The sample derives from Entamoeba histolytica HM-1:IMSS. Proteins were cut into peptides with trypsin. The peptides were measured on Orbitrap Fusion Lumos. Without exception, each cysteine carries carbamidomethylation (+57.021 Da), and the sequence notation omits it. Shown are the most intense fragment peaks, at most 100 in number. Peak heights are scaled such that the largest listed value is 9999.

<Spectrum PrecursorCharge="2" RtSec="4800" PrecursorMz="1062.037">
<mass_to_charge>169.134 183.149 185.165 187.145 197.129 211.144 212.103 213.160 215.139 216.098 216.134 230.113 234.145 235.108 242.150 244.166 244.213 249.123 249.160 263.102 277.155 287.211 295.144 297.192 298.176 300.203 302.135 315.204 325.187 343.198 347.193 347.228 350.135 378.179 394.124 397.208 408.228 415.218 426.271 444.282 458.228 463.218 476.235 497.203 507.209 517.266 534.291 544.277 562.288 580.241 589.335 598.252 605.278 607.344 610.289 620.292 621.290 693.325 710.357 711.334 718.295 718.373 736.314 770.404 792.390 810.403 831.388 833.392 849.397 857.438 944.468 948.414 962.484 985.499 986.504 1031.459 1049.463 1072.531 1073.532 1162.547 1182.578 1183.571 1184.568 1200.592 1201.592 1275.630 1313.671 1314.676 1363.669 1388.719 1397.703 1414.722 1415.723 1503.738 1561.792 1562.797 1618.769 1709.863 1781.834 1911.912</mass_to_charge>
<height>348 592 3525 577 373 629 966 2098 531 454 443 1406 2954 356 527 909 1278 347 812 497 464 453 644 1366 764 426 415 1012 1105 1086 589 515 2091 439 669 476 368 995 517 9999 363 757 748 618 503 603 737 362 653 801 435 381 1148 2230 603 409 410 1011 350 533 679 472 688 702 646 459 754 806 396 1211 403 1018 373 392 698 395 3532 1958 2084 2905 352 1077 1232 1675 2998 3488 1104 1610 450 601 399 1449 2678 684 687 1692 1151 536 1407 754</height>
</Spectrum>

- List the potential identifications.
  LVSDFFTIQSQSYYPLSK
Estimated probability: 99%
Lower-ranked matches: n/a

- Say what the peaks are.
  444.282 [y4], 185.165 [a2], 234.145 [y2], 607.344 [y5], 213.160 [b2], 350.135 [internal-SDF], 1073.532 [y9 13C], 1072.531 [y9], 1200.592 [y10], 1314.676 [y11 13C], 1414.722 [y12], 1184.568 [y10-17 13C], 857.438 [y7], 1313.671 [y11], 1183.571 [y10-17], 415.218 [b4], 298.176 [internal-PLS], 534.291 [a5], 770.404 [y6], 1561.792 [y13], 562.288 [b5], 792.390 [b7-18], 497.203 [internal-SDFF], 426.271 [y4-18], 347.228 [y3], 397.208 [b4-18], 810.403 [b7], 216.134 [y2-18], 589.335 [y5-18], 302.135 [internal-VSD], 1397.703 [y12-17], 985.499 [y8], 544.277 [b5-18], 1182.578 [y10-18]
Apparently also in the isolation window: AGTIYDDILITDDIEEAEK, 2+, precursor 1062.52. Ions: 230.113 [b3], 343.198 [b4], 347.193 [y3], 476.235 [y4], 605.278 [y5], 621.290 [b6], 736.314 [b7], 833.392 [y7], 849.397 [b8], 948.414 [y8], 962.484 [b9], 1049.463 [y9], 1162.547 [y10], 1275.630 [y11], 1388.719 [y12], 1503.738 [y13], 1618.769 [y14], 1781.834 [y15]